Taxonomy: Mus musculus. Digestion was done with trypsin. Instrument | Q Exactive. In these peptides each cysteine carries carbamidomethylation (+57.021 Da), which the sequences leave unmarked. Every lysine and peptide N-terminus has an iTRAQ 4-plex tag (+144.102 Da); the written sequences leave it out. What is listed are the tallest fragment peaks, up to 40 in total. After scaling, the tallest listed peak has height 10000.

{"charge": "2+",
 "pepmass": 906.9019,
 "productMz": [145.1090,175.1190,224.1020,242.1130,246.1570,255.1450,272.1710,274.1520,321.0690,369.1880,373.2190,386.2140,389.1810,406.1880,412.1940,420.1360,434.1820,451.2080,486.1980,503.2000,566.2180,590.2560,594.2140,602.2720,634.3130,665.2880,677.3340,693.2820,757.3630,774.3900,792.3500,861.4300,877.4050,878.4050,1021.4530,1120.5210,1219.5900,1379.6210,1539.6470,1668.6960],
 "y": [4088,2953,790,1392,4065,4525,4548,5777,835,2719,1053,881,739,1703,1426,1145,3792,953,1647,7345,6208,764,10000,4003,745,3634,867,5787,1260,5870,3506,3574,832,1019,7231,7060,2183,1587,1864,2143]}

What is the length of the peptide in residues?
Residues: 14.

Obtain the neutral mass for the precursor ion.
Applying (m/z − 1.00728) × 2 yields 1811.789 Da.

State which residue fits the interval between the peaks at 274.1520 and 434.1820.
The separation is 160.0300, consistent with cysteine (C) with carbamidomethylation at residue mass 160.0306.

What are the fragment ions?
y1 = 175.1190 | y2 = 272.1710 | y3 = 386.2140 | y6 = 677.3340 | y7 = 774.3900 | y8 = 861.4300 | y9 = 1021.4530 | y10 = 1120.5210 | y11 = 1219.5900 | y12 = 1379.6210 | y13 = 1539.6470 | b1 = 274.1520 | b2 = 434.1820 | b3 = 594.2140 | b4 = 693.2820 | b5 = 792.3500 | y2-NH3 = 255.1450 | y3-NH3 = 369.1880 | y7-NH3 = 757.3630 | a1 = 246.1570 | a2 = 406.1880 | a3 = 566.2180 | a4 = 665.2880 | internal SPG-H2O = 224.1020 | internal SPG = 242.1130 | internal CC = 321.0690 | internal PGSF = 389.1810 | internal CCV = 420.1360 | whole tag = 145.1090

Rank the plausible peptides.
1) ECCVVCSPGSFNPR, 99%

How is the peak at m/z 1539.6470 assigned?
What appears at m/z 1539.6470 is y13, namely the last 13 residues (CCVVCSPGSFNPR), charge 1+.

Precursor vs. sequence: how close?
Against the calculated m/z of 906.9010, the error is +1.0 ppm.

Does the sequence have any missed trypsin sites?
No site was missed.